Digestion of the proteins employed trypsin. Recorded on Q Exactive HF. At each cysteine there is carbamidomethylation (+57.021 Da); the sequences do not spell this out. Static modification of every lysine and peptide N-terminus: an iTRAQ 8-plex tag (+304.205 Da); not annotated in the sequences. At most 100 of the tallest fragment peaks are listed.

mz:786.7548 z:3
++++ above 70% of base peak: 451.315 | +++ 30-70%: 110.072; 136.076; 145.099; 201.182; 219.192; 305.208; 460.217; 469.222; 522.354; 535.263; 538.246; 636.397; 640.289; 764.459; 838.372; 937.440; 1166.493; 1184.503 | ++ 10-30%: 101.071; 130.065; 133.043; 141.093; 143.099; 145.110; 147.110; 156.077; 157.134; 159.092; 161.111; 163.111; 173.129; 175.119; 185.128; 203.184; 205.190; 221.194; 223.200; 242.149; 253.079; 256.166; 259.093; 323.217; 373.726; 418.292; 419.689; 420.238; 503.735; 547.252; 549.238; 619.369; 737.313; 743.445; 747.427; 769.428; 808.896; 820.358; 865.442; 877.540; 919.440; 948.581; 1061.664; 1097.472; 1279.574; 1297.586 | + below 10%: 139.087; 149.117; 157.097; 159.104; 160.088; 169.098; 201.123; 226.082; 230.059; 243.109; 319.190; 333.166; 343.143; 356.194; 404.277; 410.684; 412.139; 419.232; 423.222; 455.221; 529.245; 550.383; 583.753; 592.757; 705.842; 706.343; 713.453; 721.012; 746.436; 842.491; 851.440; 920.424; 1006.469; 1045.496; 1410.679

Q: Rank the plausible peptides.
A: DN(deam)SDTVCSILALQNAK
Estimated probability: 99%

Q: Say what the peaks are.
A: y1 (451.315), y2 (522.354), y3 (636.397), y4 (764.459), y5 (877.540), y6 (948.581), y7 (1061.664), b1 (420.238), b2 (535.263), b5 (838.372), b6 (937.440), b7 (1097.472), b8 (1184.503), b9 (1297.586), b10 (1410.679), y3-NH3 (619.369), y4-NH3 (747.427), b5-H2O (820.358), b6-H2O (919.440), b6-NH3 (920.424), b8-H2O (1166.493), b9-H2O (1279.574), internal-LQN (356.194), imm Q (101.071), imm C(cam) (133.043)

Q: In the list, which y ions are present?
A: y1, y2, y3, y4, y5, y6 and y7.

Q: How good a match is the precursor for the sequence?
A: theoretical_mz=786.7525; error=+2.9 ppm.